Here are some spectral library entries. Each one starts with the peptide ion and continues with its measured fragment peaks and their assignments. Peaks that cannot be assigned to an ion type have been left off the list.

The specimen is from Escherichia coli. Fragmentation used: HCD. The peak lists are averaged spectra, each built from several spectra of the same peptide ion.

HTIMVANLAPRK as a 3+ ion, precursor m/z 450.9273
104.0538 | 16 "imm M" / 110.0722 | 100 "imm H"
129.1031 | 31 "y1-H2O" / 130.0871 | 10 "y1-NH3"
143.1187 | 11 "int. VA-CO" / 147.1136 | 12 "y1"
157.1344 | 13 "int. LA-CO" / 171.1137 | 6 "int. VA"
185.1296 | 7 "int. LA" / 186.0884 | 16 "int. AN"
187.1452 | 11 "int. TI-CO" / 197.1295 | 6 "int. TI-H2O"
215.1403 | 17 "int. TI" / 236.1567 | 8 "y4^2"
239.1151 | 34 "b2" / 254.1587 | 13 "int. PR"
327.1760 | 7 "b6^2" / 352.1998 | 25 "b3"
383.2420 | 11 "y3-NH3" / 400.2691 | 87 "y3"
445.2548 | 6 "prec-NH3^3" / 455.2461 | 7 "a4"
465.2305 | 11 "b4-H2O" / 471.3065 | 83 "y4"
483.2410 | 60 "b4" / 554.3196 | 10 "a5"
564.2992 | 18 "b5-H2O" / 582.3099 | 56 "b5"
584.3920 | 37 "y5" / 635.3365 | 12 "b6-H2O"
653.3423 | 26 "b6" / 681.4076 | 12 "y6-NH3"
698.4345 | 38 "y6" / 749.3795 | 11 "b7-H2O"
752.4462 | 11 "y7-NH3" / 767.3907 | 35 "b7"
769.4777 | 21 "y7" / 868.5392 | 6 "y8"
Confidence: high, 99%

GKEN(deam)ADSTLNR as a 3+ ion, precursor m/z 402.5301
84.0450 | 38 "imm E-H2O" / 84.0813 | 67 "imm K-NH3"
86.0970 | 100 "imm L/I" / 87.0558 | 6 "imm N"
88.0398 | 17 "imm D" / 102.0554 | 19 "imm E"
112.0872 | 11 "imm R-NH3" / 169.0971 | 14 "b2-NH3"
175.1188 | 68 "y1" / 186.1234 | 36 "b2"
272.1353 | 15 "y2-NH3" / 289.1613 | 45 "y2"
315.1657 | 8 "b3" / 385.2196 | 7 "y3-NH3"
430.1925 | 7 "b4" / 501.2317 | 9 "b5"
503.2935 | 23 "y4" / 590.3256 | 16 "y5"
616.2555 | 7 "b6"
Confidence: high, 99%

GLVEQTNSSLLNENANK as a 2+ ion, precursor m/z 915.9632
129.1023 | 61 "y1-H2O" / 130.0863 | 19 "y1-NH3"
143.1179 | 98 "a2" / 147.1128 | 33 "y1"
171.1129 | 99 "b2" / 201.1234 | 39 "int. SL"
212.1031 | 25 "int. QT-H2O" / 216.0975 | 22 "int. TN"
228.1343 | 25 "int. LN" / 229.1181 | 69 "int. VE"
230.1142 | 23 "int. QT" / 240.0979 | 50 "int. EQ-H2O"
244.1291 | 25 "y2-NH3" / 258.1086 | 31 "int. EQ"
261.1558 | 60 "y2" / 270.1812 | 84 "b3"
332.1927 | 41 "y3" / 371.2293 | 18 "a4"
399.2234 | 29 "b4" / 446.2359 | 70 "y4"
575.2777 | 44 "y5" / 672.2940 | 28 "y6-NH3"
689.3208 | 100 "y6" / 802.4063 | 75 "y7"
1002.5213 | 49 "y9" / 1089.5531 | 49 "y10"
1203.5966 | 52 "y11" / 1287.6250 | 19 "y12-NH3"
1304.6442 | 66 "y12" / 1415.6758 | 25 "y13-NH3"
Confidence: high, 99%

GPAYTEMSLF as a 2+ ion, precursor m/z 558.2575
84.0450 | 2 "imm E-H2O" / 86.0969 | 76 "imm L/I"
102.0553 | 2 "imm E" / 104.0532 | 6 "imm M"
120.0809 | 100 "imm F" / 127.0867 | 6 "a2"
136.0757 | 3 "imm Y" / 155.0814 | 8 "b2"
166.0862 | 71 "y1" / 169.0971 | 3 "int. PA"
173.1284 | 11 "int. SL-CO" / 201.1233 | 6 "int. SL"
226.1184 | 9 "b3" / 231.0973 | 4 "int. TE"
279.1699 | 6 "y2" / 361.1865 | 6 "a4"
376.1499 | 2 "int. YTE-H2O" / 389.1813 | 2 "b4"
394.1610 | 1 "int. YTE" / 490.2297 | 1 "b5"
601.2612 | 3 "b6-H2O" / 619.2716 | 3 "b6"
819.3328 | 2 "b8-H2O"
Confidence: high, 99%